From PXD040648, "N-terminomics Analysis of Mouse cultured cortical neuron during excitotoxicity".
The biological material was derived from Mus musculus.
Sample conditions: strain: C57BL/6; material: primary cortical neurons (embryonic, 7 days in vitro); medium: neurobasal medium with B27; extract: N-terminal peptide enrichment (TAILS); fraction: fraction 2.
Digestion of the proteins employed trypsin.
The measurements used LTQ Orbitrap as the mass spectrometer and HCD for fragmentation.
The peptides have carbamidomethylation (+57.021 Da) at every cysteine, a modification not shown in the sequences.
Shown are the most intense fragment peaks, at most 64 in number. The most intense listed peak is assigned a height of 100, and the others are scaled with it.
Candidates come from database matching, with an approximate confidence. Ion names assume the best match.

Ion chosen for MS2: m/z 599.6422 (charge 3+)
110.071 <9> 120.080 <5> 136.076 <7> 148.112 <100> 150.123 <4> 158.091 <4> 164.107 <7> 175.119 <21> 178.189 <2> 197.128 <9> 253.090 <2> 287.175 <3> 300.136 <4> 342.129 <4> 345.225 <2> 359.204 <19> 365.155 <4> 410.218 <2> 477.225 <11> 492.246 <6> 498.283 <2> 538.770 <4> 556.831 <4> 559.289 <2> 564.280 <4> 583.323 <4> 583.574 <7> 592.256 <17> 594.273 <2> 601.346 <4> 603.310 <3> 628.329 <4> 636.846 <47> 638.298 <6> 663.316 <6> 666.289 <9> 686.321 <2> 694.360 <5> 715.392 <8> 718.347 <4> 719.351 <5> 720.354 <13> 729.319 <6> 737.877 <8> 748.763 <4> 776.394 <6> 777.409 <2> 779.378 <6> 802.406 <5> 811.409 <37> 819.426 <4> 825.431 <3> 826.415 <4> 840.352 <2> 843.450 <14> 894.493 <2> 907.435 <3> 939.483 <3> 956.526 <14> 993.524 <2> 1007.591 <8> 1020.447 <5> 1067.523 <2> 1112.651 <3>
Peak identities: 175.119 -> y1; 345.225 -> y3; 601.346 -> y6; 715.392 -> y7; 843.450 -> y8; 956.526 -> y9; 1112.651 -> y10; 556.831 -> y10^2; 636.846 -> y11^2; 694.360 -> y12^2; 737.877 -> y13^2; 811.409 -> y14^2; 158.091 -> y1-NH3; 826.415 -> y8-NH3; 628.329 -> y11-NH3^2; 802.406 -> y14-H2O^2; 148.112 -> a1; 120.080 -> immonium F
Peptide candidates:
- (me2)-FFSDCK(me2)IQNGAQGIR, 90%
Modifications: dimethylation on the N-terminus and dimethylation on K6
Theoretical neutral mass: 1795.9039 Da
Precursor error: +0.5 ppm
Intensity explained: 54%
Bond coverage: 11 of 14
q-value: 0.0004
Organism: Mus musculus
Stretches of unproven order: G10-Q12, G13-I14